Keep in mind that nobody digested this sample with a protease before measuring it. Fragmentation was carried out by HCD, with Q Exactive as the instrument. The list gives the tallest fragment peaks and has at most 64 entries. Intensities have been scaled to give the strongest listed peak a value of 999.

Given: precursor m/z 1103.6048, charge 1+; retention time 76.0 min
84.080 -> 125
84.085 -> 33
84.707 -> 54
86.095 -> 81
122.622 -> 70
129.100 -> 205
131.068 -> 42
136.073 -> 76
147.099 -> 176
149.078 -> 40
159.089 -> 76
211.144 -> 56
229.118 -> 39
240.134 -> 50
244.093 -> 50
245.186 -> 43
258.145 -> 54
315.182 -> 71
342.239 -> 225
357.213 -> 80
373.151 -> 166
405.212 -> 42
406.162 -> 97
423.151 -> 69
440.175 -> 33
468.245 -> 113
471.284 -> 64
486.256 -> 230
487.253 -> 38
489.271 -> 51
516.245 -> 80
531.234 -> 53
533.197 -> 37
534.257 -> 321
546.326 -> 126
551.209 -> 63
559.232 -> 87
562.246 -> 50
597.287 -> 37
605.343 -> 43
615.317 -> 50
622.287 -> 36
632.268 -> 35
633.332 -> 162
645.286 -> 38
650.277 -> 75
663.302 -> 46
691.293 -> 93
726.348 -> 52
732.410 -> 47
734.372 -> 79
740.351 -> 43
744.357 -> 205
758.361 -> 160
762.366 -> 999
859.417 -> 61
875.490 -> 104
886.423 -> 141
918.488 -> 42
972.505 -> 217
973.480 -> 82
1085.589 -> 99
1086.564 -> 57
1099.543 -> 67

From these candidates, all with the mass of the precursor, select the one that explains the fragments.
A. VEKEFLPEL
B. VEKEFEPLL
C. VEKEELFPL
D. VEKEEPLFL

B, peptide VEKEFEPLL.

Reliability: 99%
Annotated peaks:
762.366,b(6)
534.257,internal-EKEF
486.256,b(4)
342.239,y(3)
972.505,b(8)
744.357,b(6)-H2O
84.080,K-NH3 immonium
468.245,b(4)-H2O
875.490,y(7)
1085.589,precursor-H2O
406.162,internal-EFE
86.095,L/I immonium
357.213,b(3)
734.372,a(6)
471.284,y(4)
859.417,b(7)
1086.564,precursor-NH3
211.144,internal-PL
258.145,internal-EK
240.134,internal-EK-H2O
615.317,b(5)-H2O
245.186,y(2)
405.212,internal-KEF
229.118,b(2)
487.253,internal-FEPL